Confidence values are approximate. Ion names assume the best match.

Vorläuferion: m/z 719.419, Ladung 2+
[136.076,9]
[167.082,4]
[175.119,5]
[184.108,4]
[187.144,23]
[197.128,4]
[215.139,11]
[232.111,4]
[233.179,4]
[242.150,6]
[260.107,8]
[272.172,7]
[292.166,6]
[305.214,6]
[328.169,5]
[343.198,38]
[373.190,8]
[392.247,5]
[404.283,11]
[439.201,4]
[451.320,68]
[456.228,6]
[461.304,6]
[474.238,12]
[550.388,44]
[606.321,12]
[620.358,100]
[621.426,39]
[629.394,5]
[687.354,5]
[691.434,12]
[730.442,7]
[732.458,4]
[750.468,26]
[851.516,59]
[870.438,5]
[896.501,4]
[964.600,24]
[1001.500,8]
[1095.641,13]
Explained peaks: y1 at 451.320; y2 at 550.388; y3 at 621.426; y4 at 750.468; y5 at 851.516; y6 at 964.600; y7 at 1095.641; b2 at 215.139; b3 at 343.198; b4 at 474.238; y4-H2O at 732.458; b2-H2O at 197.128; b4-H2O at 456.228; b8-H2O at 870.438; a2 at 187.144; internal QM-CO at 232.111; internal IQ at 242.150; internal QM at 260.107; internal IQM at 373.190; tag ion at 305.214
Peptide: TIQMLTEAVK(tmtpro), 99%
Chemical formula: C57[13C]7H113N13[15N]2O19S
Calculated mass: 1436.8233 Da
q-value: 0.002
Protein: Ryanodine receptor 2 (Ryr2, E9Q401)
Location: 1792-1801
Residues the ladder does not order: T1-I2

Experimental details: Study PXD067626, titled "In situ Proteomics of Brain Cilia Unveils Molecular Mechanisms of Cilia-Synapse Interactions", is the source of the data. Material from Mus musculus was analysed. Digestion was done with trypsin. Frag. method: HCD.